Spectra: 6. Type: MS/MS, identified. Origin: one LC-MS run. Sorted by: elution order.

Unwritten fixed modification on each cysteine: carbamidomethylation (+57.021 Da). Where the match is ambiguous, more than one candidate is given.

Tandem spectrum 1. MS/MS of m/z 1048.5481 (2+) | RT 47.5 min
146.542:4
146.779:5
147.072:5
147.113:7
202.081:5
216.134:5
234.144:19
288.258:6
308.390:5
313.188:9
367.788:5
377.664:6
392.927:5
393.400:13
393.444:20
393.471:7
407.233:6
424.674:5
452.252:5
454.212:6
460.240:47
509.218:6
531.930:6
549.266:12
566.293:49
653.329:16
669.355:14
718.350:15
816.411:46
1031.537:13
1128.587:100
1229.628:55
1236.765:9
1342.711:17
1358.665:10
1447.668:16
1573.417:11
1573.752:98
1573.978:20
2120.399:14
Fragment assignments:
147.113: y1+ +K
234.144: y2+ +S
460.240: y4+ +PE
816.411: y8+
1031.537: y10+ +SK
1128.587: y11+ +P
1229.628: y12+ +T
1342.711: y13+ +I
452.252: b4+
566.293: b5+ +N
653.329: b6+ +S
216.134: y2-H2O+
549.266: b5-NH3+
202.081: internal NS
313.188: internal PSK
Assignment: (pyro)-QLLNNSTITPSKPSATPESK
Est. probability: 0.99
Precursor mass error: +0.9 ppm
Intensity explained: 56%
Residues whose order the peaks leave open: Q1-N4, S11-K12, P13-T16, P17-E18

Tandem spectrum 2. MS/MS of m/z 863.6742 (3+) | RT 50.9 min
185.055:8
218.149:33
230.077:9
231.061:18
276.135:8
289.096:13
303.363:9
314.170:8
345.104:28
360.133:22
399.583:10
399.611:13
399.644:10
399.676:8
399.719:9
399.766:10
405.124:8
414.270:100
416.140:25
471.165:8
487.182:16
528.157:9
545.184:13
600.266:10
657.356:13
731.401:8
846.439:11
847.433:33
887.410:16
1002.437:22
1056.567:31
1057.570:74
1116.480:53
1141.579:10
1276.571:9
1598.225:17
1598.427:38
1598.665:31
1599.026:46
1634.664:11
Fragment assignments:
218.149: y2+ +AK
414.270: y4+ +PV
657.356: y6+ +NE
887.410: y8+ +DD
1002.437: y9+ +D
1116.480: y10+ +N
231.061: b2+ +DD
345.104: b3+ +N
416.140: b4+ +A
545.184: b5+ +E
528.157: b5-NH3+
360.133: internal CQA
Assignment: DDNAEFQCQAFM(ox)NDDDNEPVAK
Est. probability: 0.90
Precursor mass error: -2.3 ppm
Intensity explained: 43%
Residues whose order the peaks leave open: F6-M12, N17-E18, P19-V20, A21-K22

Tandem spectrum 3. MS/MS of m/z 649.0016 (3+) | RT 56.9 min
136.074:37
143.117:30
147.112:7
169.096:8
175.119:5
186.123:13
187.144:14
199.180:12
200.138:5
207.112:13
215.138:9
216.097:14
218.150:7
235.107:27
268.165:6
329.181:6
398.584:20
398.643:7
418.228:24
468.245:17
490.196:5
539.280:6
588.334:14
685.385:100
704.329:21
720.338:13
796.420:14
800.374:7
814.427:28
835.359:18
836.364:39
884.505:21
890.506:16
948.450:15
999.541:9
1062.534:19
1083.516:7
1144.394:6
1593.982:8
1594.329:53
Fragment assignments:
147.112: y1+ +K
218.150: y2+ +A
418.228: y4+ +AE
588.334: y6+ +AV
685.385: y7+ +P
814.427: y8+ +E
215.138: b2+ +TL
704.329: b6+
200.138: y2-H2O+
329.181: y3-H2O+
796.420: y8-H2O+
187.144: a2+
268.165: internal PAV
468.245: internal PAVAE
490.196: internal VM(ox)NE
539.280: internal PAVAEA
Assignment: TLVM(ox)NELSQVEPAVAEAK
Est. probability: 0.90
Precursor mass error: -2.3 ppm
Intensity explained: 40%
Residues whose order the peaks leave open: T1-L2, V3-E6, L7-V10, A13-V14, A15-E16

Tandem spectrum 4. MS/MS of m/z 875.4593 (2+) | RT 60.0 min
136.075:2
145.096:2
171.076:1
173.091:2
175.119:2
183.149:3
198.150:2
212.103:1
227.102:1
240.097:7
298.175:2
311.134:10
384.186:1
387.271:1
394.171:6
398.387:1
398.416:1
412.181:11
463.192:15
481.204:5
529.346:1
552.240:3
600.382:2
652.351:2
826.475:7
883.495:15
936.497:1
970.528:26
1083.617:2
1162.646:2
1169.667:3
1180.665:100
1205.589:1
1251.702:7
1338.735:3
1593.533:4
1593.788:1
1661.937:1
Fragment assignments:
175.119: y1+ +R
387.271: y3+ +LV
529.346: y5+ +AA
600.382: y6+ +A
826.475: y8+ +PE
883.495: y9+ +G
970.528: y10+ +S
1083.617: y11+ +I
1180.665: y12+ +P
1251.702: y13+ +A
1338.735: y14+ +S
240.097: b2+ +(pyro)-QQ
311.134: b3+ +A
412.181: b4+ +T
1162.646: y12-H2O+
394.171: b4-H2O+
481.204: b5-H2O+
552.240: b6-H2O+
212.103: a2+
384.186: a4+
145.096: internal AT-CO
173.091: internal AT
227.102: internal PE
298.175: internal PIS
Assignment: (pyro)-QQATSAPISGPEAAALVR
Est. probability: 0.99
Precursor mass error: -1.0 ppm
Intensity explained: 84%
Residues whose order the peaks leave open: Q1-Q2, P11-E12, L16-V17

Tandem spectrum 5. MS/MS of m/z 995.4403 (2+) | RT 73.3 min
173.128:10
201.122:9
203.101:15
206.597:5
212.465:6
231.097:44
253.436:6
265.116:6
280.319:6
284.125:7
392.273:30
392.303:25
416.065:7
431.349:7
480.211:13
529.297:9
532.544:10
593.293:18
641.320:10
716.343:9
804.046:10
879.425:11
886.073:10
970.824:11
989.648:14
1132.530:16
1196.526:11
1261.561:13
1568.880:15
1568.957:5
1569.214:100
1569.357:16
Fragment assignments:
480.211: y4+
593.293: y5+ +L
879.425: y8+ +NTA
1196.526: y11+ +DAM
231.097: b2+ +TE
529.297: y5-CH4SO+
1132.530: y11-CH4SO+
1261.561: y12-CH4SO+
203.101: a2+
Assignment: TEFSSLEDAMNTALGM(ox)EK
Est. probability: 0.90
Precursor mass error: -2.3 ppm
Intensity explained: 31%
Residues whose order the peaks leave open: T1-E2, F3-E7, D8-M10, N11-A13, G15-K18

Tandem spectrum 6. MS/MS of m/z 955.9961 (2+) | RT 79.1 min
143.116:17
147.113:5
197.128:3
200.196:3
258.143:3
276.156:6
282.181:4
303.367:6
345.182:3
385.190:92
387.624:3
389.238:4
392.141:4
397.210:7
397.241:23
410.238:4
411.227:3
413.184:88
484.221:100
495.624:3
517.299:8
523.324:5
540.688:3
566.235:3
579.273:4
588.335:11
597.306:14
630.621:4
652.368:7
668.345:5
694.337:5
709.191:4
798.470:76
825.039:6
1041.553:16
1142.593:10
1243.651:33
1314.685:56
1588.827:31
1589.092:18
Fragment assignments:
147.113: y1+ +K
276.156: y2+ +E
389.238: y3+ +L
517.299: y4+ +Q
588.335: y5+ +A
798.470: y7+ +PL
1041.553: y9+ +NE
1142.593: y10+ +T
1243.651: y11+ +T
1314.685: y12+ +A
413.184: b4+
484.221: b5+ +A
597.306: b6+ +L
668.345: b7+ +A
258.143: y2-H2O+
385.190: a4+
282.181: internal PLA
410.238: internal PLAQ
523.324: internal PLAQL
652.368: internal PLAQLE
Assignment: (pyro)-QMGIALATTNEPLAQLEK
Est. probability: 0.99
Precursor mass error: -2.2 ppm
Intensity explained: 78%
Residues whose order the peaks leave open: Q1-I4, N10-E11, P12-L13

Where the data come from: Derived from Schistosoma mansoni. Recorded for this sample: material: esophageal fragment of adult worm; time: adult, 45 days after mouse infection. The peptides result from digestion with trypsin. Instrument | Q Exactive HF.